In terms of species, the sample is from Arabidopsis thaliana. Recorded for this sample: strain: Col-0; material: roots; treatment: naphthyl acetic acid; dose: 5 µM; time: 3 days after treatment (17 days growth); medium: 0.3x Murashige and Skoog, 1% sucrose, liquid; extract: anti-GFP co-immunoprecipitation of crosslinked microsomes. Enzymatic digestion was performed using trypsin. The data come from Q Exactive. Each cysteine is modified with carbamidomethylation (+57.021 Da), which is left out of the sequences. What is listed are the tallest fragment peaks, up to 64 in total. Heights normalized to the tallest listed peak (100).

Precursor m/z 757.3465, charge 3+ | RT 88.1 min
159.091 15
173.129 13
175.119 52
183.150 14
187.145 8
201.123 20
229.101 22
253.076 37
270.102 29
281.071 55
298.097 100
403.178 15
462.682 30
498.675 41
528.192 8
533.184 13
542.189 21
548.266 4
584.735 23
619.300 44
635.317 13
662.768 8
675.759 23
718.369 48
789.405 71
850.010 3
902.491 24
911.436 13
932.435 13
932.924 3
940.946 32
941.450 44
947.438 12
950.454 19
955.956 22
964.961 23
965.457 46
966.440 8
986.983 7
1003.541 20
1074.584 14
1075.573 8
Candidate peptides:
- CHPLGMFDSIATLAVAQNMR with a potassium ion in place of a proton (+37.956 Da) (unlocalised) [fairly high, 90%]
Observed mass: 2269.018 Da
Peak labels:
ion	m/z
y1	175.119
y4	548.266
y5	619.300
y6	718.369
y7	789.405
y8	902.491
y9	1003.541
y10	1074.584
y18²⁺	986.983
b2	298.097
b8²⁺	498.675
b9²⁺	542.189
y3-NH3	403.178
b9-H2O²⁺	533.184
a2	270.102
int(SI-CO)	173.129
int(SI)	201.123